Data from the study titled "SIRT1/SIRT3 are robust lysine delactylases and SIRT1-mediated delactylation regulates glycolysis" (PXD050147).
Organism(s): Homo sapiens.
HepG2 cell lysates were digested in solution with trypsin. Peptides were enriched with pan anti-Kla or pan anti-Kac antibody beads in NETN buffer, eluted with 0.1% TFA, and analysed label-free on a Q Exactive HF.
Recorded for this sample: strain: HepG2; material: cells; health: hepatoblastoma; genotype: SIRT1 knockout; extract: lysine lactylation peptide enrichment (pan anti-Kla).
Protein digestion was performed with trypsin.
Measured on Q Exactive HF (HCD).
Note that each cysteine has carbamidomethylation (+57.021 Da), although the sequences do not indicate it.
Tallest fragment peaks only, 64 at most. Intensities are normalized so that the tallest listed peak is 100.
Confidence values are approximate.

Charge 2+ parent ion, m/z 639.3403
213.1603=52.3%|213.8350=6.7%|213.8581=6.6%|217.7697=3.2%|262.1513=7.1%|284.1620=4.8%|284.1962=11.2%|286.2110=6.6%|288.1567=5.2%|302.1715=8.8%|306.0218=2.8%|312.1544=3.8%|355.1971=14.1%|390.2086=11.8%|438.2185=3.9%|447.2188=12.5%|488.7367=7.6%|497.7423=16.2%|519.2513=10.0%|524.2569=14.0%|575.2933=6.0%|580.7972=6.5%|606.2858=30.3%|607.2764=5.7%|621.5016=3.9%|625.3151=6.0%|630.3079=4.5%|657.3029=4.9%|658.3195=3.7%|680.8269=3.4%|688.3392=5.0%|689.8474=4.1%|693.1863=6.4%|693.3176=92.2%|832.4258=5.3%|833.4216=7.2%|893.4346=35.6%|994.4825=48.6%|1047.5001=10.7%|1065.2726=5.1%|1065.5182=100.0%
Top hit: VIATK(lac)SSEQSR - 0.75
Observed mass: 1276.666 Da
Explained peaks:
262.1513 y2
390.2086 y3
519.2513 y4
606.2858 y5
693.3176 y6
893.4346 y7
447.2188 y7^2
994.4825 y8
497.7423 y8^2
1065.5182 y9
213.1603 b2
284.1962 b3
438.2185 y7-18^2
488.7367 y8-18^2
1047.5001 y9-18
524.2569 y9-18^2
580.7972 y10-18^2
284.1620 internal TK(lac)-18
288.1567 internal K(lac)S
302.1715 internal TK(lac)